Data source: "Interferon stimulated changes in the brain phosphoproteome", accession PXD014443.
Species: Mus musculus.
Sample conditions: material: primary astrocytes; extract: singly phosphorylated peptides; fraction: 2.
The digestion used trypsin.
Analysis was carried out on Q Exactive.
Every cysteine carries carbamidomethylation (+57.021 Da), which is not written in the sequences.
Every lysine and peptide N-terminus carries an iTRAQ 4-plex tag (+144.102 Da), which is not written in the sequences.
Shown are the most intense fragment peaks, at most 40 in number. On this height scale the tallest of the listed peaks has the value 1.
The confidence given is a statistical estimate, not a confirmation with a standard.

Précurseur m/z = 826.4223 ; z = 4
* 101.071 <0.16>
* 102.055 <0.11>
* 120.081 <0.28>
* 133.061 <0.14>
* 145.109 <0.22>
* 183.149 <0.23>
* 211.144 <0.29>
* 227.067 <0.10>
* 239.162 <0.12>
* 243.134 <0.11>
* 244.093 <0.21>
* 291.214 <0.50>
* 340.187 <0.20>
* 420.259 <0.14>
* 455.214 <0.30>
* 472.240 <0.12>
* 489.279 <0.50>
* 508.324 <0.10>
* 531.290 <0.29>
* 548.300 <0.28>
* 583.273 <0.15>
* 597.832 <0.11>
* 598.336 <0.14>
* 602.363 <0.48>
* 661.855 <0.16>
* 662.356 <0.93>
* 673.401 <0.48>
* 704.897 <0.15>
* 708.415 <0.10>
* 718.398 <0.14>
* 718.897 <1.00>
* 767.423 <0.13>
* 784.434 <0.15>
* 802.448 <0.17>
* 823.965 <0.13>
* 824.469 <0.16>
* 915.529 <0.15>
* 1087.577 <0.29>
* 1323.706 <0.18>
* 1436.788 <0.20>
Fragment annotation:
291.214: y1
420.259: y2
531.290: b4
548.300: b7(2+)
597.832: b8(2+)
1323.706: b9
662.356: b9(2+)
1436.788: b10
718.897: b10(2+)
767.423: b11(2+)
823.965: b12(2+)
489.279: y3-H3PO4
602.363: y4-H3PO4
673.401: y5-H3PO4
802.448: y6-H3PO4
915.529: y7-H3PO4
1087.577: y9-H3PO4
183.149: int LP-CO
211.144: int LP
243.134: int EL
244.093: int DQ
340.187: int ELP
455.214: int PLED
583.273: int PLEDQ
101.071: Imm-Q
102.055: Imm-E
145.109: tag ion
598.336: b8(2+) isotope
824.469: b12(2+) isotope
Sequence: LSADYEKVELPLEDQVGDLEALS(ph)EK (99%)
Precursor error: +0.5 ppm
Intensity explained: 84%
Measured neutral mass: 3301.660 Da
Stretches of unproven order: L1-D4, Y5-K7, E13-S23